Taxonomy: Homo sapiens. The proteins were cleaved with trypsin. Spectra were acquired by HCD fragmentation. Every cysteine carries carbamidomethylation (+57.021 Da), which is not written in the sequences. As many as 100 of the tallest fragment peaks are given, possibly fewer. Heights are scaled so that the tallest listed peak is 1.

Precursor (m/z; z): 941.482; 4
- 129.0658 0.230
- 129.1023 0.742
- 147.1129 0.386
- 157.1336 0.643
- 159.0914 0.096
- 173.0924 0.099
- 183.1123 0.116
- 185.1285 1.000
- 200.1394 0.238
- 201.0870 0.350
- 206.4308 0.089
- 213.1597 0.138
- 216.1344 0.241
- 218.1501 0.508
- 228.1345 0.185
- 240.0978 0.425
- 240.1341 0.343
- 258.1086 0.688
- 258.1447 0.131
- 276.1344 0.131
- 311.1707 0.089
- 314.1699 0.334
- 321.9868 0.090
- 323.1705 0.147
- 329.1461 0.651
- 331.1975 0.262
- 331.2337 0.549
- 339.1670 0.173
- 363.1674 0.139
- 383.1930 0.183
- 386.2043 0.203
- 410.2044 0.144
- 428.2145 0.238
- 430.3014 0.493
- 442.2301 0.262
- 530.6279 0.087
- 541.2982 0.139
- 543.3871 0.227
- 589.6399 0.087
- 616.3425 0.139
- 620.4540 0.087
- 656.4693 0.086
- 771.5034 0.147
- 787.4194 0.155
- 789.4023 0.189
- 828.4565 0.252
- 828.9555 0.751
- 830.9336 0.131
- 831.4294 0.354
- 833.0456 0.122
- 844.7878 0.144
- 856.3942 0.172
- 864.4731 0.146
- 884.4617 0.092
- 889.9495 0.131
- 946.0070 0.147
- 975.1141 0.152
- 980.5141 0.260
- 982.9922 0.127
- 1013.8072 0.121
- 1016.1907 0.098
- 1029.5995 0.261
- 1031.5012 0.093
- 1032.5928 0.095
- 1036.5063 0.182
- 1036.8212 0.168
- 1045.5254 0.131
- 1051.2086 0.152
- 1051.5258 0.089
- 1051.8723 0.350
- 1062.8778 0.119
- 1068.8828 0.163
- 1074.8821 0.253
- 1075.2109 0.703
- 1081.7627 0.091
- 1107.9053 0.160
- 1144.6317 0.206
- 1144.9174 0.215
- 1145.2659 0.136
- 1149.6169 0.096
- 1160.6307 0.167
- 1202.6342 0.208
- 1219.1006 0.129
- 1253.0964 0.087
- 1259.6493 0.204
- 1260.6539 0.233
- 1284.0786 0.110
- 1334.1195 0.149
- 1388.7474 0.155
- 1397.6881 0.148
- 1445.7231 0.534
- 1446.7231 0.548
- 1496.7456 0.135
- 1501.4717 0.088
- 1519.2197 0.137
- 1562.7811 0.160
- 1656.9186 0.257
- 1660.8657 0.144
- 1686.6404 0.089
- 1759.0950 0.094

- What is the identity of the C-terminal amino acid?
  That is lysine (K).

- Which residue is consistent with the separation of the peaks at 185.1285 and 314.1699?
  A residue mass of 129.0426, that of glutamate (E), matches the observed gap of 129.0414.

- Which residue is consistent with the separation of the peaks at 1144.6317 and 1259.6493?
  Spacing 115.0176 -> aspartate (D), residue mass 115.0269.

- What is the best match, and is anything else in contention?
  IAEQVASFQEEKSKLDAEVSKWDDSGNDIIVLAK, 99%

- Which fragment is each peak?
  y1-H2O = 129.1023, y1 = 147.1129, a2 = 157.1336, imm. W = 159.0914, b2 = 185.1285, y2-H2O = 200.1394, y2 = 218.1501, VAS-H2O internal = 240.1341, VAS internal = 258.1447, b3 = 314.1699, AEQ internal = 329.1461, y3 = 331.2337, SFQ internal = 363.1674, QVAS internal = 386.2043, AEQV internal = 428.2145, y4 = 430.3014, b4 = 442.2301, b5 = 541.2982, y5 = 543.3871, y6 = 656.4693, y7 = 771.5034, y14++ = 787.4194, y15++ = 830.9336, y18++ = 980.5141, y10 = 1029.5995, b28+++ = 1036.5063, y28+++ = 1051.2086, y29+++ = 1074.8821, y29+++ iso1 = 1075.2109, y30+++ = 1107.9053, y11 = 1144.6317, b31+++ = 1144.9174, y21-H2O++ = 1149.6169, y12 = 1259.6493, y12 iso1 = 1260.6539, y13 = 1445.7231, y13 iso1 = 1446.7231, y15 = 1660.8657

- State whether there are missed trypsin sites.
  n = 3; after K12, K14 and K21.

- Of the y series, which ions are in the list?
  y1, y2, y3, y4, y5, y6, y7, y10, y11, y12, y13, y14, y15, y18, y28, y29 and y30.